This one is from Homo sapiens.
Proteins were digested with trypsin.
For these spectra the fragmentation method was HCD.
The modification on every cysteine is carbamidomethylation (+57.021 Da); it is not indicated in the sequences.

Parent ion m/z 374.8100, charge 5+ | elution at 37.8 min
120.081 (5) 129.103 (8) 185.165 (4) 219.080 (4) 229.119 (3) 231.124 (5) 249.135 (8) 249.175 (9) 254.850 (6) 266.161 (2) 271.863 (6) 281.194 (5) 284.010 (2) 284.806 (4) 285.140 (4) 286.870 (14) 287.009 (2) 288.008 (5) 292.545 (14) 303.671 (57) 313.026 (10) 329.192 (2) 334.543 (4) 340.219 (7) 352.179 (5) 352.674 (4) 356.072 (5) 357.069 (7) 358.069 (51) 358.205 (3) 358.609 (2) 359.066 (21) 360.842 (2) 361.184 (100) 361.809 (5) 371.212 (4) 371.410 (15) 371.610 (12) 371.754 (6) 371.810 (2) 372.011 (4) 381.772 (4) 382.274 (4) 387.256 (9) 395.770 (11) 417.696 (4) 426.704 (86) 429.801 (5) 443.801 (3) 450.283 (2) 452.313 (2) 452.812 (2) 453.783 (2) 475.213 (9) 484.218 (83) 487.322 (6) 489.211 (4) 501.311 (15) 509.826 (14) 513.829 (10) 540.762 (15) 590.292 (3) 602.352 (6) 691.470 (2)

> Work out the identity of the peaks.
229.119  int(LD)
249.135  b2-NH3
266.161  b2
284.806  y7^3
285.140  y7^3 13C
303.671  y5^2
340.219  b9^3
352.179  y6-H2O^2
352.674  y6-NH3^2
360.842  y9^3
361.184  y6^2
371.212  precursor-H2O^5
371.410  precursor-NH3^5
371.610  precursor-NH3^5 13C
371.810  precursor-NH3^5 13C2
372.011  precursor-NH3^5 13C3
387.256  b7-NH3^2
395.770  b7^2
417.696  y7-H2O^2
426.704  y7^2
443.801  b8-NH3^2
450.283  b4
452.313  b8^2
452.812  b8^2 13C
475.213  y8-H2O^2
484.218  y8^2
501.311  b9-NH3^2
509.826  b9^2
540.762  y9^2
590.292  y10^2
691.470  b6

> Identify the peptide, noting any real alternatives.
KHLAKLVLDMDSSRTR
Probability: 90%

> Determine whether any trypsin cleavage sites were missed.
After K1, K5 and R14; 3 in total.

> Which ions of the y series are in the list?
y5, y6, y7, y8, y9 and y10.

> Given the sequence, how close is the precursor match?
Calculated m/z: 374.8124; error: -6.3 ppm.